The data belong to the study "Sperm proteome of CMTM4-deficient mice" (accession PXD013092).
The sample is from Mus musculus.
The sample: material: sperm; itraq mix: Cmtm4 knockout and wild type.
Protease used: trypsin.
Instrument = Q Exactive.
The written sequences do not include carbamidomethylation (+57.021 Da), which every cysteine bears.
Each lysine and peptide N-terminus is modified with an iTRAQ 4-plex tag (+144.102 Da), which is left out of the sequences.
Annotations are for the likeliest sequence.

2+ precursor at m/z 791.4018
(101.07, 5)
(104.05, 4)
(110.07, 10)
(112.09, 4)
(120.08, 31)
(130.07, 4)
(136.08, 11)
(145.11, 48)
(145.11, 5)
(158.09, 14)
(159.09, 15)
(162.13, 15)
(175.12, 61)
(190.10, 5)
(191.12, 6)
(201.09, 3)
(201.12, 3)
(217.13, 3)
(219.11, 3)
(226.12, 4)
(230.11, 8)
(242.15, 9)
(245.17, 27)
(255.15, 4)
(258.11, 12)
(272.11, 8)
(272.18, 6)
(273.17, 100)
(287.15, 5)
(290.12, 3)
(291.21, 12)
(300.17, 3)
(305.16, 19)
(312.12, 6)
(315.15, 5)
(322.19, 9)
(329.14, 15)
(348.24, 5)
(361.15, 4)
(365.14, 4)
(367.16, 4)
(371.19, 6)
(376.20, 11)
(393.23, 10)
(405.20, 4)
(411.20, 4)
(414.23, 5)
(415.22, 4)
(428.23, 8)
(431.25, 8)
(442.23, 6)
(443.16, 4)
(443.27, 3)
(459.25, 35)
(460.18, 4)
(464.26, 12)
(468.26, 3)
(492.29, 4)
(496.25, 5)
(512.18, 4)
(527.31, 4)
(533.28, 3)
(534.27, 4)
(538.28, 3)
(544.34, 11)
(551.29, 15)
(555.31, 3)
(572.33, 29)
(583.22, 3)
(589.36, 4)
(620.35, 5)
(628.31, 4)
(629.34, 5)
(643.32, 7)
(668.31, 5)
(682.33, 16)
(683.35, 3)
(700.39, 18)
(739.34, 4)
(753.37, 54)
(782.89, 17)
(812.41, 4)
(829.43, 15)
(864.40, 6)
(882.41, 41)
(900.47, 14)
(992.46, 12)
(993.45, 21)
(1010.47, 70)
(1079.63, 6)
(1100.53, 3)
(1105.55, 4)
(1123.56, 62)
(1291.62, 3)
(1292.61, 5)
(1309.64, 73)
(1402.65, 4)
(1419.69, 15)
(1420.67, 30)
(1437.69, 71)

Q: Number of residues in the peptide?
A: Its length is 12 residues.

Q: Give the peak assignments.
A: 175.12 -> y1 +R, 322.19 -> y2 +F, 393.23 -> y3 +A, 464.26 -> y4 +A, 551.29 -> y5 +S, 682.33 -> y6 +M, 753.37 -> y7 +A, 882.41 -> y8 +E, 1010.47 -> y9 +Q, 1123.56 -> y10 +L, 1309.64 -> y11 +W, 273.17 -> b1 +Q, 459.25 -> b2 +W, 572.33 -> b3 +L, 700.39 -> b4 +Q, 829.43 -> b5 +E, 900.47 -> b6 +A, 158.09 -> y1-NH3, 305.16 -> y2-NH3, 376.20 -> y3-NH3, 533.28 -> y5-H2O, 534.27 -> y5-NH3, 864.40 -> y8-H2O, 992.46 -> y9-H2O, 993.45 -> y9-NH3, 1105.55 -> y10-H2O, 1291.62 -> y11-H2O, 1292.61 -> y11-NH3, 555.31 -> b3-NH3, 812.41 -> b5-NH3, 1100.53 -> b8-H2O, 245.17 -> a1, 431.25 -> a2, 544.34 -> a3, 782.89 -> prec-NH3²⁺, 191.12 -> int(AF-CO), 201.09 -> int(EA), 219.11 -> int(AF), 230.11 -> int(SAA), 242.15 -> int(LQ), 258.11 -> int(QE), 272.11 -> int(AMS-H2O), 272.18 -> int(WL-CO), 290.12 -> int(AMS), 300.17 -> int(WL), 329.14 -> int(QEA), 361.15 -> int(AMSA), 371.19 -> int(LQE), 428.23 -> int(WLQ), 442.23 -> int(LQEA), 460.18 -> int(QEAM), 101.07 -> immonium Q, 104.05 -> immonium M, 112.09 -> immonium R-NH3, 120.08 -> immonium F, 159.09 -> immonium W, 145.11 -> cleaved tag

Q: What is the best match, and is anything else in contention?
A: QWLQEAMSAAFR, almost certain, 99%

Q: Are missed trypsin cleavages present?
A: No missed cleavages.

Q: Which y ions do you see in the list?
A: y1, y2, y3, y4, y5, y6, y7, y8, y9, y10 and y11.

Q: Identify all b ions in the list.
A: b1, b2, b3, b4, b5 and b6.